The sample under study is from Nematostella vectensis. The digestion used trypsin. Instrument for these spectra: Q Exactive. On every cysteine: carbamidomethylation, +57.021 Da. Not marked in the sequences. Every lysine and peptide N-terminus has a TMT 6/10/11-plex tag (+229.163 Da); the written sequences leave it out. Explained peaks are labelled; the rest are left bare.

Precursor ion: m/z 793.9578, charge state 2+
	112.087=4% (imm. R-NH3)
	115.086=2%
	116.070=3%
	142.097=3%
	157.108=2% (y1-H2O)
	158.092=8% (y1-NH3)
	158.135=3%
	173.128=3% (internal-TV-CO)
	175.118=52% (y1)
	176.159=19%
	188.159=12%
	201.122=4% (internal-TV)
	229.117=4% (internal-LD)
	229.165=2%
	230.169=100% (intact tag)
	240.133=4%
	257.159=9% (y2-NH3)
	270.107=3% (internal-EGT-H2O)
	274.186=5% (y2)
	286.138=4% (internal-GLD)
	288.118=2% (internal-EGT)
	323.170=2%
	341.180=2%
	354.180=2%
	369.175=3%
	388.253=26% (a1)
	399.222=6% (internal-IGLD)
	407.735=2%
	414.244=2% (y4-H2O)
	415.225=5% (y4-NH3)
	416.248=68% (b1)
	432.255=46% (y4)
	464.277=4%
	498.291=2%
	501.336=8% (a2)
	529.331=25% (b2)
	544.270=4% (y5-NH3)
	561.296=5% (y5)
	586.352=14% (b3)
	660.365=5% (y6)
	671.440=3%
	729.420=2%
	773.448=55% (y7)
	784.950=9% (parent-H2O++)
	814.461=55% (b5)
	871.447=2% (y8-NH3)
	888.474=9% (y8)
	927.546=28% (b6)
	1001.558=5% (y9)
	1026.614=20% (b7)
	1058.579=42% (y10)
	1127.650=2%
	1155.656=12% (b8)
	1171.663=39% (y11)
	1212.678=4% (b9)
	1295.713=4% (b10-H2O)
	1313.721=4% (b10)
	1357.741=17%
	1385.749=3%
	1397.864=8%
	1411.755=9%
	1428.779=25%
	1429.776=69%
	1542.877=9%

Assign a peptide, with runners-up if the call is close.
1. WIGLDLVEGTVR, probability 0.99

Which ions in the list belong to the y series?
y1, y2, y4, y5, y6, y7, y8, y9, y10 and y11.

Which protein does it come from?
T-complex protein 1 subunit alpha (NEMVEDRAFT_v1g109595, A7S924), residues 435 to 446.

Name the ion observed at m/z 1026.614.
m/z 1026.614: b7, the first 7 residues (WIGLDLV), charge 1+.